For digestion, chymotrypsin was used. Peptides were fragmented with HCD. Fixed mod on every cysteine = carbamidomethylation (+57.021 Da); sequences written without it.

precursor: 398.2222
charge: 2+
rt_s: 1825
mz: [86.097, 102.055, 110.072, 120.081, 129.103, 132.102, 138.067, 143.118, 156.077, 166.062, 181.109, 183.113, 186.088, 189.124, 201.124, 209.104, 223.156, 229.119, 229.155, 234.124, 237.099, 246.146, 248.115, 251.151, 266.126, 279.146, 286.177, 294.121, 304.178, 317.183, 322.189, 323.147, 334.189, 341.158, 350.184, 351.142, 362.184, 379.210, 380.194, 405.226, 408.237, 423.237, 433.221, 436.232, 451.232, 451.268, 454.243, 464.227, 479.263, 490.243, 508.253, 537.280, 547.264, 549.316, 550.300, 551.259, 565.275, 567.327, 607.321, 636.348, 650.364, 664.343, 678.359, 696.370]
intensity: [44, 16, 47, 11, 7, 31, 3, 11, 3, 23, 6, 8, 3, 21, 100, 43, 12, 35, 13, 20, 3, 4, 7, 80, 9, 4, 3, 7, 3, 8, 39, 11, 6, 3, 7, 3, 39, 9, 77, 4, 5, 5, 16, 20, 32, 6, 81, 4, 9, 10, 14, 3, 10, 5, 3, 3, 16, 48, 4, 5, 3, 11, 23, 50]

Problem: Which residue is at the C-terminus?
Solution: Leucine or isoleucine, symbol L/I.

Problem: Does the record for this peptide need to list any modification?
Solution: No, none.

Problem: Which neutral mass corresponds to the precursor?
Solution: With 1.00728 as the proton mass, (m/z − 1.00728) × 2 = 794.430 Da.

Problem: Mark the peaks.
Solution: 132.102 y1+ +L | 189.124 y2+ +G | 246.146 y3+ +G | 317.183 y4+ +A | 454.243 y5+ +H | 567.327 y6+ +I | 696.370 y7+ +E | 229.119 b2+ +VE | 479.263 b4+ +IH | 550.300 b5+ +A | 607.321 b6+ +G | 664.343 b7+ +G | 678.359 y7-H2O+ | 201.124 a2+ | 451.268 a4+ | 636.348 a7+ | 181.109 HA-CO internal | 186.088 AGG internal | 209.104 HA internal | 223.156 IH-CO internal | 251.151 IH internal | 266.126 HAG internal | 322.189 IHA internal | 323.147 HAGG internal | 362.184 EIH-H2O internal | 379.210 IHAG internal | 380.194 EIH internal | 451.232 EIHA internal | 86.097 imm L/I | 102.055 imm E | 110.072 imm H

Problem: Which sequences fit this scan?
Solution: VEIHAGGL
Est. probability: 99%

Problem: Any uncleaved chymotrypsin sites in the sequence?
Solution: There are none.

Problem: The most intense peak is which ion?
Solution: The peak at m/z 201.124 is a2+: the first 2 residues (VE), charge 1+, minus CO.

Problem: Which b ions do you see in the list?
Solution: b2, b4, b5, b6 and b7.

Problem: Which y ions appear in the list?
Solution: y1, y2, y3, y4, y5, y6 and y7.